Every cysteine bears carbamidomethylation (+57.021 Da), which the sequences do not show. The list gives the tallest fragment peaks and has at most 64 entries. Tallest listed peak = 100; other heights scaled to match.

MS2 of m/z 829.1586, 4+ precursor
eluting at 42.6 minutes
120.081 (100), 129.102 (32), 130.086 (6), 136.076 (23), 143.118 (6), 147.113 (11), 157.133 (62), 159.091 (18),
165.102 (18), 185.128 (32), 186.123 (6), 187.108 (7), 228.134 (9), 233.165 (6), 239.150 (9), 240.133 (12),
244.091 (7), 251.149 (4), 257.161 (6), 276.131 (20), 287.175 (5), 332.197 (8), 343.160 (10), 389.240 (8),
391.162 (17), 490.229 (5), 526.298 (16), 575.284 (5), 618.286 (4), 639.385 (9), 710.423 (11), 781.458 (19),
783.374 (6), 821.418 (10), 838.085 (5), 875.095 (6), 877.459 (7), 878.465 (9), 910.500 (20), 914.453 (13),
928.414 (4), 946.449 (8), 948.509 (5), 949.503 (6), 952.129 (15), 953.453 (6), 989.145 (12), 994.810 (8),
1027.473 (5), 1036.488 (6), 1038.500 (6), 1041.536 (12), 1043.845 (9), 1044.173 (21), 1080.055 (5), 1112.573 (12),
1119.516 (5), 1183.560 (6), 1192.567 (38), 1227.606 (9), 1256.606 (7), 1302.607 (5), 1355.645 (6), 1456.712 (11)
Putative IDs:
1. ALFQDVQKPSQDEWGKTQDAMEAALHLEK (99%)
Formula: C145H225N39O48S; Calculated mass: 3312.6085 Da; Mass error: -1.0 ppm; Cleavages seen: 21 of 28; Order not shown by the fragments: A1-L2, V6-Q7, P9-Q11, D12-E13, G15-K16, L27-E28
Fragment matches: 120.081 = imm(F), 157.133 = a2+, 1192.567 = y21++, 129.102 = y1-H2O+, 185.128 = b2+, 1044.173 = y27+++ isotope, 910.500 = y8+, 781.458 = y7+, 159.091 = imm(W), 391.162 = internal-FQD, 526.298 = y4+, 952.129 = y25+++, 914.453 = y16++, 1112.573 = y10+, 1041.536 = y9+, 147.113 = y1+, 710.423 = y6+, 1456.712 = y13+, 343.160 = internal-QDV, 821.418 = y15++, 1227.606 = y11+, 228.134 = internal-VQ, 1043.845 = y27+++, 639.385 = y5+, 994.810 = y26+++, 389.240 = y3+, 332.197 = b3+, 1256.606 = y22++, 244.091 = internal-QD, 1355.645 = y12+, 1036.488 = y18++, 1183.560 = y21-H2O++, 186.123 = internal-GK, 130.086 = y1-NH3+, 257.161 = internal-QK, 838.085 = y22+++, 1302.607 = b23++, 490.229 = internal-FQDV, 575.284 = b5+, 1027.473 = y18-H2O++, 251.149 = internal-LH

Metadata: Cleaved with trypsin. Instrument = Q Exactive HF; fragmentation = HCD.